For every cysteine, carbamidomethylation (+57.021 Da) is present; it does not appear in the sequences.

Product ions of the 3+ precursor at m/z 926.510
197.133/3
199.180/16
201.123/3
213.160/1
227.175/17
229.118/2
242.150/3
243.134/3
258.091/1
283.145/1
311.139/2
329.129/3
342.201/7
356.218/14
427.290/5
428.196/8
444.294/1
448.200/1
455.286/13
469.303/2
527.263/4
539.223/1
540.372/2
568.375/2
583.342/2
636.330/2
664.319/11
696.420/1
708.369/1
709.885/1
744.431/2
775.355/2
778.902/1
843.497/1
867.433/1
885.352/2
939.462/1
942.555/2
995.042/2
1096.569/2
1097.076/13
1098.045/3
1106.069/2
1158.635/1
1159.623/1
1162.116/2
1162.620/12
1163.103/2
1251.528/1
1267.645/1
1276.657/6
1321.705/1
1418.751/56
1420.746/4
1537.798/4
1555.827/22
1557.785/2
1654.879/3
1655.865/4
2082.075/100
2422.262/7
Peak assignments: y4 444.294 | y7 +NSV 744.431 | y8 +V 843.497 | y9 +V 942.555 | y11 +TD 1158.635 | y12 +Y 1321.705 | y13 +P 1418.751 | y13²⁺ 709.885 | y14 +H 1555.827 | y15 +V 1654.879 | y19 2082.075 | y21²⁺ +LQ 1162.116 | y22 +V 2422.262 | b2 +LL 227.175 | b3 +E 356.218 | b4 +V 455.286 | b5 +L 568.375 | b6 +Q 696.420 | y14-H2O 1537.798 | y20-H2O²⁺ 1096.569 | y20-NH3²⁺ 1097.076 | y23-NH3²⁺ 1267.645 | a2 199.180 | a4 427.290 | a5 540.372 | int. EV-CO 201.123 | int. VL 213.160 | int. EV 229.118 | int. LQ 242.150 | int. LE 243.134 | int. PC 258.091 | int. PCA 329.129 | int. LEV 342.201 | int. PCAV 428.196 | int. PCAVV 527.263 | int. PCAVVH 664.319
Putative peptide: LLEVLQPCAVVHPYTDVVNSVVVAR
Reliability: very high
Molecular formula: C125H205N33O36S
From protein: Nicotianamine synthase (SMACR_05492, A0A8S8ZZD9)
Protein positions: 311-335
Neutral mass: 2776.508 Da
Stretches of unproven order: P7-V10, T15-D16, N19-V21, V22-R25

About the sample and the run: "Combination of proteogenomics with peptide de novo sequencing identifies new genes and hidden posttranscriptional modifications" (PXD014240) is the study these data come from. The origin of the sample is Sordaria macrospora. Experimental condition: strain: R19027 (wild type); genotype: wild type; genome: PRJNA391581; material: mycelium; time: 7 days; medium: BMM liquid medium; method: trypsin digestion, pH 8. The proteins had been digested by trypsin.